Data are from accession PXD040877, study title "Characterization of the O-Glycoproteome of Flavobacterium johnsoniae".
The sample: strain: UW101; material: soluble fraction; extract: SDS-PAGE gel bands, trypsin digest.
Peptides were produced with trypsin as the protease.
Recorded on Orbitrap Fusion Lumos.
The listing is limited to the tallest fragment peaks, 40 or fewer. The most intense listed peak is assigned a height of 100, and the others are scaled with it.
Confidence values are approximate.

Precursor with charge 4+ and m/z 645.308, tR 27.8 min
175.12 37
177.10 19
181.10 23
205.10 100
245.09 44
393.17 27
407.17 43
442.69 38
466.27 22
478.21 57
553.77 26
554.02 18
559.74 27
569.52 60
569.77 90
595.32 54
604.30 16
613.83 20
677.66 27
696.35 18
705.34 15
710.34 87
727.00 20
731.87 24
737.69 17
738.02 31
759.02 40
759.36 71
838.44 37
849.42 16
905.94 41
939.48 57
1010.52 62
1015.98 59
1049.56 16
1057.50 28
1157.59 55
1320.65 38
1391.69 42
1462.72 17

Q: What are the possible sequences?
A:
  FGVPM(ox)GYGGPHAAYFATKDEYKR, 99%

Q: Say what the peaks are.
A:
m/z 175.12: y1
m/z 177.10: a2
m/z 205.10: b2
m/z 245.09: internal-PM(ox)
m/z 466.27: y3
m/z 569.52: y20⁴⁺
m/z 569.77: y20⁴⁺+i
m/z 595.32: y4
m/z 604.30: y16³⁺
m/z 677.66: y18³⁺
m/z 696.35: y11²⁺
m/z 710.34: y5
m/z 731.87: y12²⁺
m/z 759.02: y20³⁺
m/z 759.36: y20³⁺+i
m/z 838.44: y6
m/z 905.94: y16²⁺
m/z 939.48: y7
m/z 1010.52: y8
m/z 1015.98: y18²⁺
m/z 1157.59: y9
m/z 1320.65: y10
m/z 1391.69: y11
m/z 1462.72: y12